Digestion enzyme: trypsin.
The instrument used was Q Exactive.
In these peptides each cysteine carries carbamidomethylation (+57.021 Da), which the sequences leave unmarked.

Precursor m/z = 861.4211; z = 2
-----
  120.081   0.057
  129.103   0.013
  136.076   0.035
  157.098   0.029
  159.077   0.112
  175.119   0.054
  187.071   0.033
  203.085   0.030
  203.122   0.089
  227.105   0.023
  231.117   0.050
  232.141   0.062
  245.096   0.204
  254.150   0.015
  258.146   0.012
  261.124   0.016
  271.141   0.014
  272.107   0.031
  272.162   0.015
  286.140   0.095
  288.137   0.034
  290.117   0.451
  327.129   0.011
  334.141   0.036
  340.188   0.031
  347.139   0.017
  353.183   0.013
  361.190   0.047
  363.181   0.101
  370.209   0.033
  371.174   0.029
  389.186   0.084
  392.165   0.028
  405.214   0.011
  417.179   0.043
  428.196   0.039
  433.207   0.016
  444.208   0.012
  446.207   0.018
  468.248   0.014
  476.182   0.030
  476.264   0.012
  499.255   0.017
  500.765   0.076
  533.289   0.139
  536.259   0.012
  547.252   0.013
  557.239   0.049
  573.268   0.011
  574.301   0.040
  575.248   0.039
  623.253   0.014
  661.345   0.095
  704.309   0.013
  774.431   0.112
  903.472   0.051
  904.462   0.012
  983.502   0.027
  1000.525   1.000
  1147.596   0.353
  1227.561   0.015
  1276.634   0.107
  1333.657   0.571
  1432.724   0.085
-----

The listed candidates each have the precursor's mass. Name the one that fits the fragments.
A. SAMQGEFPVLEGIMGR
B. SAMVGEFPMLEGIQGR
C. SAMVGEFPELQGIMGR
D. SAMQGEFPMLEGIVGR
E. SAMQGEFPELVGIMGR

Option C. The matched b and y ions number 8 for A, 15 for B, 20 for C, 5 for D and 8 for E.

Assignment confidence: almost certain
Assigned peaks: F immonium (120.081), internal-VG-CO (129.103), internal-VG (157.098), b2 (159.077), y1 (175.119), internal-GE (187.071), internal-AM (203.085), internal-MV-CO (203.122), internal-PE (227.105), internal-MV (231.117), y2 (232.141), b3-H2O (272.107), internal-VGE (286.140), internal-MVG (288.137), b3 (290.117), internal-GEF (334.141), internal-PEL (340.188), a4 (361.190), y3 (363.181), b4-H2O (371.174), b4 (389.186), internal-MVGE (417.179), b5-H2O (428.196), internal-VGEF (433.207), b5 (446.207), internal-PELQ (468.248), y4 (476.264), y9^2 (500.765), y5 (533.289), a6 (547.252), b6-H2O (557.239), y10^2 (574.301), b6 (575.248), y6 (661.345), b7-H2O (704.309), y7 (774.431), y8 (903.472), y9-NH3 (983.502), y9 (1000.525), y10 (1147.596), y11 (1276.634), y12 (1333.657), y13 (1432.724)